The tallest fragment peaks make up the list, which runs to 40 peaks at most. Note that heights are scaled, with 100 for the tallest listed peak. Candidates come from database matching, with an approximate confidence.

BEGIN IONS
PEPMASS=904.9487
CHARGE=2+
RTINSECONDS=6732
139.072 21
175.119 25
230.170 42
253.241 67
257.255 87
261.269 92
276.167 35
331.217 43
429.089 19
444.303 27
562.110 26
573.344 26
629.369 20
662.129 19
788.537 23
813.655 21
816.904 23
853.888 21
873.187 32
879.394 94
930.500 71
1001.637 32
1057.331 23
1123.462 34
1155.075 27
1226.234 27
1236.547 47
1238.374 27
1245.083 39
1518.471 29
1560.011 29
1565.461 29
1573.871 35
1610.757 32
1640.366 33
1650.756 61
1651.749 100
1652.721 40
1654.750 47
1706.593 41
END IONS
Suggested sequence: (tmt)-TLEIEDMQTNETR
Assignment confidence: 99%
Alternatives: none
Molecular formula: C71[13C]4H126N19[15N]O29S
Matched intensity: 28%
Bond coverage: 7 of 12
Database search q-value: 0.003
Protein: protein-tyrosine-phosphatase (MGAL_10B000197, A0A8B6BWG4)
Protein's organism: Mytilus galloprovincialis
Residues whose order the peaks leave open: E5-D6, M7-E11
Explained peaks: y7 879.394 | b6 930.500 | y10 1236.547 | b1 331.217 | cleaved tag 230.170 | y2 276.167 | y9 1123.462 | b2 444.303 | b3 573.344 | y1 175.119

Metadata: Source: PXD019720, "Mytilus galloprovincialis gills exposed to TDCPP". Species sampled: Mytilus galloprovincialis. Conditions of this sample: run type: fraction series; material: gills; mixed conditions: control, solvent control (acetone) and TDCPP 10 µg/L at 7 and 28 days; extract: high pH reversed-phase peptide fraction; fraction: fraction 1. Cleavage enzyme: trypsin. The experiment used LTQ Orbitrap Elite as its mass spectrometer.